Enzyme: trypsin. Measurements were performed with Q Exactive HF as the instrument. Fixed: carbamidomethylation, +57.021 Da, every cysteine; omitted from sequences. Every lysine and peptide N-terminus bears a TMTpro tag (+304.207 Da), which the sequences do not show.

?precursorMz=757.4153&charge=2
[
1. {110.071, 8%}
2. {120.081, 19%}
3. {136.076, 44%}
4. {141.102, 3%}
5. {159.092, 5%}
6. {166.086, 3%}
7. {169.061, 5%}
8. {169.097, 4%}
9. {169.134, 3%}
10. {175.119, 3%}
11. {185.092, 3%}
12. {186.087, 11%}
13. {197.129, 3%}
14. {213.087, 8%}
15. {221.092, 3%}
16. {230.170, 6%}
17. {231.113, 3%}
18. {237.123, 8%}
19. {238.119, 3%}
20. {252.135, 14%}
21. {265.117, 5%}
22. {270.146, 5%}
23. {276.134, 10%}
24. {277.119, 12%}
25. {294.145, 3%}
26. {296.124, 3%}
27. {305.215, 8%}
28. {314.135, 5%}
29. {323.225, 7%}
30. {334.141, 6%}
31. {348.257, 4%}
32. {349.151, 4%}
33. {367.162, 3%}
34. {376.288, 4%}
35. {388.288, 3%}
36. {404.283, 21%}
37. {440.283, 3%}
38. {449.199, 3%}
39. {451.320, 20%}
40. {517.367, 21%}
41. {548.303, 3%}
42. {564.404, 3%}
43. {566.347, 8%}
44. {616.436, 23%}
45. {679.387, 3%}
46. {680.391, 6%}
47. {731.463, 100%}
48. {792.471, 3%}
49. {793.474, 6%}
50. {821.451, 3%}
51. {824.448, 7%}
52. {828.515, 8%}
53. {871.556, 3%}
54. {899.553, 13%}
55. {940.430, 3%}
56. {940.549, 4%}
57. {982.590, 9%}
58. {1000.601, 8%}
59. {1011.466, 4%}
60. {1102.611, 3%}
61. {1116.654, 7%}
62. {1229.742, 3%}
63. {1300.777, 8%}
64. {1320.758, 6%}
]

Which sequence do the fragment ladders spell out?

A neutral mass of 1512.816 Da follows from the precursor at m/z 757.4153 with charge 2+.

Here is the b series, read from the N-terminus and starting from a proton (1.007):
b1 404.283: +403.276 = V with the terminal +304.21
b2 517.367: +113.084 = L/I
b3 616.436: +99.069 = V
b4 731.463: +115.027 = D
b5 828.515: +97.052 = P
b6 899.553: +71.038 = A
b7 1000.601: +101.048 = T
Step from the last b ion to MH+ less water: 495.21 = an open gap

That gives VLVDPAT[gap 495.21]; these steps do not settle the rest. Mass does not tell L from I, so L stands for either.

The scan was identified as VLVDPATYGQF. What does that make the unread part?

Gap 495.21 -> YGQF (495.212)
The peptide's calculated mass is 1512.815 Da.

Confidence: 0.99
Fragment annotation: [(120.081, "imm(F)"), (136.076, "imm(Y)"), (141.102, "internal-PA-CO"), (166.086, "y1"), (169.097, "internal-PA"), (185.092, "internal-DP-CO"), (186.087, "internal-GQ"), (213.087, "internal-DP"), (221.092, "internal-YG"), (237.123, "internal-TY-CO"), (252.135, "internal-PAT-H2O"), (265.117, "internal-TY"), (270.146, "internal-PAT"), (276.134, "y2-H2O"), (277.119, "y2-NH3"), (294.145, "y2"), (305.215, "whole tag"), (334.141, "y3-NH3"), (349.151, "internal-YGQ"), (376.288, "a1"), (404.283, "b1"), (517.367, "b2"), (616.436, "b3"), (731.463, "b4"), (828.515, "b5"), (871.556, "a6"), (899.553, "b6"), (982.590, "b7-H2O"), (1000.601, "b7")]